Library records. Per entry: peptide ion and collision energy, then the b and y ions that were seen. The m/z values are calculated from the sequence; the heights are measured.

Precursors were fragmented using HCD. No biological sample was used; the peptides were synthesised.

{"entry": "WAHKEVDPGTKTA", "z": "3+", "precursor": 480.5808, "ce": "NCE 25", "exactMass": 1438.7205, "ions": {"191.1026": [80, "y2"], "258.1237": [90, "b2"], "287.6634": [580, "y6²⁺"], "345.1768": [70, "y7²⁺"], "376.1979": [100, "b6²⁺"], "433.7114": [1000, "b7²⁺"], "477.2667": [90, "y5"], "482.2378": [20, "b8²⁺"], "523.2776": [80, "b4"], "574.3195": [890, "y6"], "591.8093": [280, "y11²⁺"], "625.3198": [80, "b11²⁺"], "627.3279": [180, "y12²⁺"], "689.3464": [60, "y7"], "751.3886": [50, "b6"], "866.4155": [150, "b7"]}}

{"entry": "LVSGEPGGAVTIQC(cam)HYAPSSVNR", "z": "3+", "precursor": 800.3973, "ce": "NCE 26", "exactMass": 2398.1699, "ions": {"213.1598": [110, "b2"], "300.1918": [30, "b3"], "357.2133": [10, "b4"], "486.2558": [80, "b5"], "659.3471": [80, "y6"], "730.3842": [40, "y7"], "766.8674": [50, "y13²⁺"], "816.4016": [40, "y14²⁺"], "851.9201": [20, "y15²⁺"], "880.4308": [20, "y16²⁺"], "893.4476": [30, "y8"], "908.9416": [60, "y17²⁺"], "957.4680": [1000, "y18²⁺"], "1021.9893": [20, "y19²⁺"], "1030.5065": [20, "y9"], "1050.5000": [60, "y20²⁺"], "1094.0160": [290, "y21²⁺"], "1190.5371": [20, "y10"], "1318.5957": [30, "y11"], "1532.7274": [20, "y13"]}}

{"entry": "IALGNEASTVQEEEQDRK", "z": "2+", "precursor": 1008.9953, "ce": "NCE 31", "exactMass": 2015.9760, "ions": {"147.1128": [40, "y1"], "185.1284": [700, "b2"], "298.2125": [90, "b3"], "303.2139": [650, "y2"], "355.2340": [50, "b4"], "418.2408": [140, "y3"], "469.2769": [90, "b5"], "546.2994": [270, "y4"], "598.3195": [200, "b6"], "669.3566": [90, "b7"], "674.8206": [70, "y11²⁺"], "675.3420": [330, "y5"], "710.3392": [120, "y12²⁺"], "774.8605": [120, "y13²⁺"], "804.3846": [480, "y6"], "831.8819": [180, "y14²⁺"], "860.3926": [420, "y15²⁺"], "916.9347": [580, "y16²⁺"], "933.4272": [610, "y7"], "952.4532": [210, "y17²⁺"], "956.5048": [50, "b10"], "1061.4858": [880, "y8"], "1160.5542": [510, "y9"], "1261.6019": [570, "y10"], "1348.6339": [1000, "y11"], "1419.6710": [820, "y12"], "1548.7136": [280, "y13"], "1662.7566": [150, "y14"], "1719.7780": [300, "y15"], "1832.8621": [50, "y16"]}}

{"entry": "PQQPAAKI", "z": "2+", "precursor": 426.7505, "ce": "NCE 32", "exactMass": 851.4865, "ions": {"132.1019": [140, "y1"], "226.1186": [1000, "b2"], "250.1656": [30, "y5²⁺"], "260.1969": [330, "y2"], "331.2340": [130, "y3"], "354.1772": [890, "b3"], "402.2711": [50, "y4"], "451.2299": [60, "b4"], "499.3239": [600, "y5"], "522.2671": [180, "b5"], "593.3042": [290, "b6"], "627.3824": [60, "y6"], "721.3992": [50, "b7"], "755.4410": [110, "y7"]}}

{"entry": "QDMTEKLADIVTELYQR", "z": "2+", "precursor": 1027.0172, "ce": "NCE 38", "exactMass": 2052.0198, "ions": {"175.1190": [370, "y1"], "244.0928": [490, "b2"], "303.1775": [100, "y2"], "375.1333": [280, "b3"], "466.2408": [140, "y3"], "476.1810": [100, "b4"], "579.3250": [400, "y4"], "708.3675": [130, "y5"], "733.3185": [30, "b6"], "809.4152": [300, "y6"], "846.4026": [70, "b7"], "908.4836": [440, "y7"], "1021.5677": [770, "y8"], "1032.4667": [30, "b9"], "1136.5946": [490, "y9"], "1207.6317": [1000, "y10"], "1320.7158": [750, "y11"], "1448.8108": [220, "y12"], "1577.8534": [100, "y13"]}}

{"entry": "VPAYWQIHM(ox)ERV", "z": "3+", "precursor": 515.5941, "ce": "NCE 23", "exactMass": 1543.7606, "ions": {"197.1284": [167, "b2"], "550.2654": [42, "y4"], "557.7767": [250, "y8²⁺"], "639.3084": [417, "y9²⁺"], "674.8270": [1000, "y10²⁺"], "687.3243": [83, "y5"], "723.3533": [958, "y11²⁺"], "800.4083": [42, "y6"]}}

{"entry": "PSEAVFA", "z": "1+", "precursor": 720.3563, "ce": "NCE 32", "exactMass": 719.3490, "ions": {"185.0921": [110, "b2"], "237.1234": [60, "y2"], "314.1347": [260, "b3"], "385.1718": [1000, "b4"], "484.2402": [620, "b5"], "631.3086": [190, "b6"]}}

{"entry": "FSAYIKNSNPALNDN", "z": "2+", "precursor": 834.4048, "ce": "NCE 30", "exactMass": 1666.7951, "ions": {"133.0608": [130, "y1"], "235.1077": [270, "b2"], "248.0877": [370, "y2"], "306.1448": [210, "b3"], "362.1306": [620, "y3"], "469.2082": [320, "b4"], "475.2147": [320, "y4"], "513.2562": [160, "b9²⁺"], "546.2518": [50, "y5"], "561.7825": [210, "b10²⁺"], "582.2922": [230, "b5"], "597.3011": [240, "b11²⁺"], "643.3046": [1000, "y6"], "653.8431": [40, "b12²⁺"], "710.3872": [60, "b6"], "710.8646": [20, "b13²⁺"], "757.3475": [50, "y7"], "768.3781": [60, "b14²⁺"], "824.4301": [130, "b7"], "911.4622": [110, "b8"], "1025.5051": [890, "b9"], "1086.5175": [220, "y10"], "1122.5579": [30, "b10"], "1193.5950": [350, "b11"], "1199.6014": [130, "y11"], "1306.6790": [270, "b12"], "1362.6648": [60, "y12"], "1420.7219": [30, "b13"], "1433.7019": [30, "y13"]}}